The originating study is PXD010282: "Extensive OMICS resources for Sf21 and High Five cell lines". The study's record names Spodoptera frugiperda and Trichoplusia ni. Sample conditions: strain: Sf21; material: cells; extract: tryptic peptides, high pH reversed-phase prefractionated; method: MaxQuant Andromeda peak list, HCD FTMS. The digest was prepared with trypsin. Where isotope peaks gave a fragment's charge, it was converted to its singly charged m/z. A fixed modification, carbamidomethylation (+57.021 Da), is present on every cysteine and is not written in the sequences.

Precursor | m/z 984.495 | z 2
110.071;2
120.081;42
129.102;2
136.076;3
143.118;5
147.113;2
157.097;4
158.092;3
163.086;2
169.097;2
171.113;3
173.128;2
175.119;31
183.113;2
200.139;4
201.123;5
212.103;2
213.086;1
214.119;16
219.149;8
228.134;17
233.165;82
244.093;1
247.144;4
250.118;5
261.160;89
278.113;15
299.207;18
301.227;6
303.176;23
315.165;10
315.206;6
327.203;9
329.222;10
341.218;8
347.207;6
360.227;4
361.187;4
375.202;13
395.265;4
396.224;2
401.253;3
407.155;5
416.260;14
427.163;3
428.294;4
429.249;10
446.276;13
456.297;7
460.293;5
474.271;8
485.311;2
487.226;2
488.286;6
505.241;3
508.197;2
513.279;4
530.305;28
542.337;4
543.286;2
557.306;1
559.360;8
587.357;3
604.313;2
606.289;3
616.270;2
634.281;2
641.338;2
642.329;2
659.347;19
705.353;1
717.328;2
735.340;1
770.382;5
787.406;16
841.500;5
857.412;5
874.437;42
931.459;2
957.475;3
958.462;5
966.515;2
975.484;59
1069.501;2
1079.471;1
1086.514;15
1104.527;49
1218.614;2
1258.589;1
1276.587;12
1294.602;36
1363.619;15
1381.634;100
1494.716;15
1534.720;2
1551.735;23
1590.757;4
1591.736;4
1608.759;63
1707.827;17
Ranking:
1. LFVGGLSW[Trp->Kynurenin]ETSQENLQR (confidence 90%)
PTMs: oxidation to kynurenine on W8
Chemical formula: C86H134N24O29
Matched intensity: 85%
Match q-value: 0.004
Measured neutral mass: 1966.975 Da
Order not fixed by the main ion series: L1-F2
Assigned peaks: y1 = 175.119 | y2 = 303.176 | y3 = 416.260 | y4 = 530.305 | y5 = 659.347 | y6 = 787.406 | y7 = 874.437 | y8 = 975.484 | y9 = 1104.527 | y10 = 1294.602 | y11 = 1381.634 | y12 = 1494.716 | y13 = 1551.735 | y14 = 1608.759 | y15 = 1707.827 | b2 = 261.160 | b3 = 360.227 | b5 = 474.271 | b6 = 587.357 | y1-NH3 = 158.092 | y4-NH3 = 513.279 | y5-H2O = 641.338 | y6-NH3 = 770.382 | y7-NH3 = 857.412 | y8-H2O = 957.475 | y8-NH3 = 958.462 | y9-H2O = 1086.514 | y10-H2O = 1276.587 | y11-H2O = 1363.619 | y14-H2O = 1590.757 | y14-NH3 = 1591.736 | b14-H2O = 1534.720 | a2 = 233.165 | a5 = 446.276 | a6 = 559.360 | VG-CO internal = 129.102 | GL-CO internal = 143.118 | VG internal = 157.097 | GL internal = 171.113 | LS-CO internal = 173.128 | LS-H2O internal = 183.113 | NL-CO internal = 200.139 | LS internal = 201.123 | VGG internal = 214.119 | FV-CO internal = 219.149 | NL internal = 228.134 | EN internal = 244.093 | FV internal = 247.144 | SW[Trp->Kynurenin]-CO internal = 250.118 | SW[Trp->Kynurenin] internal = 278.113 | GGLS internal = 315.165 | VGGL internal = 327.203 | FVGG internal = 361.187 | SW[Trp->Kynurenin]E internal = 407.155 | imm. F = 120.081